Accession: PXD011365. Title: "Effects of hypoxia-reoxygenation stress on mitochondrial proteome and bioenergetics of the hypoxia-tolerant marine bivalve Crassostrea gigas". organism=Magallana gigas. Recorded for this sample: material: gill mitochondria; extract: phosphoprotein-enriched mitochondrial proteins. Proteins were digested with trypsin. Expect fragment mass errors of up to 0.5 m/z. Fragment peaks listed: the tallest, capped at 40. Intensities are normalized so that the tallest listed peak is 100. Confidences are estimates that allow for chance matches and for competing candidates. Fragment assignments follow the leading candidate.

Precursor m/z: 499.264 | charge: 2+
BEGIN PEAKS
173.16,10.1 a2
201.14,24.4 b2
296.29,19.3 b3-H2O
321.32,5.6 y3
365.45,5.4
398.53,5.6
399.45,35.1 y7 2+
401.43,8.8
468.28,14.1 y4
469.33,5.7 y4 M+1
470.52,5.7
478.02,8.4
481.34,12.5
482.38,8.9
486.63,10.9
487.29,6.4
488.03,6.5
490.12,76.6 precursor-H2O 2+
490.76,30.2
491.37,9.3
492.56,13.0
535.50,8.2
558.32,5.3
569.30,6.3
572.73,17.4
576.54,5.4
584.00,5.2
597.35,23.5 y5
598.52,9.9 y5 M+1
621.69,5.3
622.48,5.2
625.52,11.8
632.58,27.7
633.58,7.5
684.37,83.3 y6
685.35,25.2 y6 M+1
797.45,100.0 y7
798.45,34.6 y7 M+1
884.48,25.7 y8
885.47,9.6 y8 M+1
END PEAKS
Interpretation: LSISEFSSK
Assignment confidence: 99%
Modified residues: none | Bond coverage: 6 of 8 | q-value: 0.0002